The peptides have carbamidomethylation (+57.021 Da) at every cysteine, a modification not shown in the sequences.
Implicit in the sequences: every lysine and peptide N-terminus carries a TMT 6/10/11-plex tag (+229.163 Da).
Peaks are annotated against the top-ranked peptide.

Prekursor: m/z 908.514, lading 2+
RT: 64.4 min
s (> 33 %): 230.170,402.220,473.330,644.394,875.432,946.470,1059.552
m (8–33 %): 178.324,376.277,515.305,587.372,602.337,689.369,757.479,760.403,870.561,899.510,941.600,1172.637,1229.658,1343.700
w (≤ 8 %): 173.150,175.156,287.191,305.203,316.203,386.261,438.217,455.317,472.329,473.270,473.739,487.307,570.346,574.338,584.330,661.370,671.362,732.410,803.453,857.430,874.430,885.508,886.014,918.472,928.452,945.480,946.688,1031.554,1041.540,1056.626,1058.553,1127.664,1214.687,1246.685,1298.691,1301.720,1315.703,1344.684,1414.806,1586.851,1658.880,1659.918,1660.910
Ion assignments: 473.330 = y2 | 875.432 = b7 | 946.470 = b8 | 1059.552 = b9 | 230.170 = tag ion | 402.220 = b2 | 644.394 = y4 | 1343.700 = b12 | 757.479 = y5 | 1172.637 = b10 | 941.600 = y7 | 899.510 = p-H2O++ | 602.337 = b4 | 1229.658 = b11 | 515.305 = b3 | 689.369 = b5 | 376.277 = y1 | 587.372 = y3 | 760.403 = b6 | 870.561 = y6 | 1056.626 = y8 | 1031.554 = a9 | 1301.720 = y11 | 1414.806 = y12 | 1315.703 = a12 | 732.410 = a6 | 1214.687 = y10 | 287.191 = b1 | 1127.664 = y9 | 487.307 = a3 | 570.346 = y3-NH3 | 574.338 = a4 | 671.362 = b5-H2O | 918.472 = a8 | 661.370 = a5 | 1041.540 = b9-H2O | 857.430 = b7-H2O | 928.452 = b8-H2O | 455.317 = y2-H2O | 584.330 = b4-H2O
Candidates, best first:
  GDLSSADAILGNPK (prob. 0.99)
Molecular formula: C73[13C]8H136N18[15N]2O26; Theoretical neutral mass: 1815.0144 Da; Bonds covered: 13 of 13; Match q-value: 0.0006

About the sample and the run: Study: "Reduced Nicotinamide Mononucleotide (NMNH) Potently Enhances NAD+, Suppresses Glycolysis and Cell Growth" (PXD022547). Organism of origin: Homo sapiens. Sample details: material: cultured cells. The peptides result from digestion with trypsin. Tandem mass spectra were obtained on Orbitrap Fusion Lumos by means of HCD fragmentation.